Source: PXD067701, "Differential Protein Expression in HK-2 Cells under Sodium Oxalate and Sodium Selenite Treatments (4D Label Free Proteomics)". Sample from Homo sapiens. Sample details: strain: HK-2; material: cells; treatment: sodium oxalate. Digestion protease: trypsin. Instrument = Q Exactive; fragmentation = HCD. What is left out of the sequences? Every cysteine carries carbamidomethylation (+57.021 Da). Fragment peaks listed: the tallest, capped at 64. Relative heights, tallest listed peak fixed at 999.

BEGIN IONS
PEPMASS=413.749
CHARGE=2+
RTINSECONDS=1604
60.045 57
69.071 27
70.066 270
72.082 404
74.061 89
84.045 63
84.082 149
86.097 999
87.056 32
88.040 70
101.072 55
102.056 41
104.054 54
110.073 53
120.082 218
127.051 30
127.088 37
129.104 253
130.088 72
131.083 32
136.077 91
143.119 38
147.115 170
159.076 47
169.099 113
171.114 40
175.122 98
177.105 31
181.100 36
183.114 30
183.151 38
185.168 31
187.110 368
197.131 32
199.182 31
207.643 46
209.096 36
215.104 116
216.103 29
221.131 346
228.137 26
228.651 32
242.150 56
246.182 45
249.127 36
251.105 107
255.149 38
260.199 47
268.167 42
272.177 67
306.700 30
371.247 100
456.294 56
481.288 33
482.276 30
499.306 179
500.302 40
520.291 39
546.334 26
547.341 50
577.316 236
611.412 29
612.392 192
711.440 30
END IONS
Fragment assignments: y1 +R at 175.122; y2 +P at 272.177; y3 +V at 371.247; y4 +Q at 499.306; y5 +I at 612.392; y5^2 at 306.700; b2 +DV at 215.104; y2-17 at 255.149; y4-17 at 482.276; a1 at 88.040; a2 at 187.110; internal VP at 197.131; internal QV at 228.137; immonium P at 70.066; immonium V at 72.082; immonium Q-17 at 84.045; immonium L/I at 86.097; immonium Q at 101.072
Putative peptide: DVIQVPR
Conf.: 95%
Modified residues: none
Molecular formula: C36H63N11O11
Theoretical neutral mass: 825.4709 Da
Share of listed intensity explained: 49%
Backbone bonds with an ion: 5 of 6
Protein: Fragile X messenger ribonucleoprotein 1 (FMR1, Q06787)
Location: 284-290
Species: Homo sapiens
Neutral mass: 825.483 Da
Peptide ends: one end was not made by the enzyme
Residues the ladder does not order: D1-V2